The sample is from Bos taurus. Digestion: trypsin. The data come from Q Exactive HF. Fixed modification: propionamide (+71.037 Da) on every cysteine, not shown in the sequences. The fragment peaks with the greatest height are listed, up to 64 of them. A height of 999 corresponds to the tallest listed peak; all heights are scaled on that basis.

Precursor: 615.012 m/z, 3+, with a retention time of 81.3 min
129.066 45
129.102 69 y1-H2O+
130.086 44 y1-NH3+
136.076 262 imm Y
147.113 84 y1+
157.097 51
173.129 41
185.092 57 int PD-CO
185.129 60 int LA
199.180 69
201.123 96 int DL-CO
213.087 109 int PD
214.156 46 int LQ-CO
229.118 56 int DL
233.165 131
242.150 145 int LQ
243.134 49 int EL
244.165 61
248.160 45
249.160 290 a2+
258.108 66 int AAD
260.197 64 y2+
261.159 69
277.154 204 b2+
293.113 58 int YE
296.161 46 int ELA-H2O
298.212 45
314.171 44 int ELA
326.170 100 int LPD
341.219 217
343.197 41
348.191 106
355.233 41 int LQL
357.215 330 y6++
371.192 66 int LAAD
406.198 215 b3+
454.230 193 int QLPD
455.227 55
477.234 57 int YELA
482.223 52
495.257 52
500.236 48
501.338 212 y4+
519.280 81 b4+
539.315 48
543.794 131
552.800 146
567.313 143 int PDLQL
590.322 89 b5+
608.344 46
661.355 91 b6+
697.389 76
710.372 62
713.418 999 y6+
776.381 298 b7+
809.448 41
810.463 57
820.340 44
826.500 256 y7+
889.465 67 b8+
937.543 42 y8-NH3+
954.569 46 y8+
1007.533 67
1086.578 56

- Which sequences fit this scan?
  LYELAADLQLPDLQLK (confident)

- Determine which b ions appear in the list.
  b2, b3, b4, b5, b6, b7 and b8.

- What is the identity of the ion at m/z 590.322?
  You are looking at b5+ at m/z 590.322, which corresponds to the first 5 residues (LYELA), charge 1+.

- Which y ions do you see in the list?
  y1, y2, y4, y6, y7 and y8.

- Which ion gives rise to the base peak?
  You are looking at y6+ at m/z 713.418, which corresponds to the last 6 residues (PDLQLK), charge 1+.